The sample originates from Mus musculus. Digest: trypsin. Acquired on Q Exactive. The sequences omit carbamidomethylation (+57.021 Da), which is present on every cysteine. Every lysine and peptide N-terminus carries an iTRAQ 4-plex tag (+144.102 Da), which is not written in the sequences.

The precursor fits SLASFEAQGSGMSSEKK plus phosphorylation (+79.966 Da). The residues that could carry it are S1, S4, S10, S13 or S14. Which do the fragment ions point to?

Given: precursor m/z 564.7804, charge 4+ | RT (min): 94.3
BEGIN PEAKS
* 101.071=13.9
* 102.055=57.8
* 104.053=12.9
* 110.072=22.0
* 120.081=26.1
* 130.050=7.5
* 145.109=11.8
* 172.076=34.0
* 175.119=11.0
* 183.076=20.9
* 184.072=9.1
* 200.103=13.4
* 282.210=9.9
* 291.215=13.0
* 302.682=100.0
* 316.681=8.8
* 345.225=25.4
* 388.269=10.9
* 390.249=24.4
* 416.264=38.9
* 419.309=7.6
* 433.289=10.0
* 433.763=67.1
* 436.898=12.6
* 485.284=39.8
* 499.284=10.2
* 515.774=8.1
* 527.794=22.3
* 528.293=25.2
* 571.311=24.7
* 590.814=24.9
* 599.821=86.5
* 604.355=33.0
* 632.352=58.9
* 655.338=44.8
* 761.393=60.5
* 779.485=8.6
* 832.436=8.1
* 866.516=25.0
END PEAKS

S4 fits b2 at 345.225 and b3 at 416.264; the alternative, S1, fails to. There is a fit between y8++ at 571.311 and y9++ at 599.821 and S4, and none between y8++ at 571.311 and y9++ at 599.821 and S10. The fragment evidence, y5++ at 433.763, y9++ at 599.821 and y5 at 866.516, agrees with S4 but not with S13. Modification site S4, peptide SLAS[+79.9663]FEAQGSGMSSEKK.

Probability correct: 0.99
Annotation: imm Q 101.07, imm E 102.06, imm M 104.05, imm F 120.08, intact tag 145.11, int. AQ 200.10, y2++ 282.21, y1 291.22, b2 345.23, a3 388.27, y4++ 390.25, b3 416.26, y5++ 433.76, b4-H3PO4 485.28, y6++ 499.28, y7++ 527.79, y7++ 13C 528.29, y8++ 571.31, y9-H2O++ 590.81, y9++ 599.82, b5-H3PO4 632.35, y10-NH3++ 655.34, b6-H3PO4 761.39, y4 779.49, b7-H3PO4 832.44, y5 866.52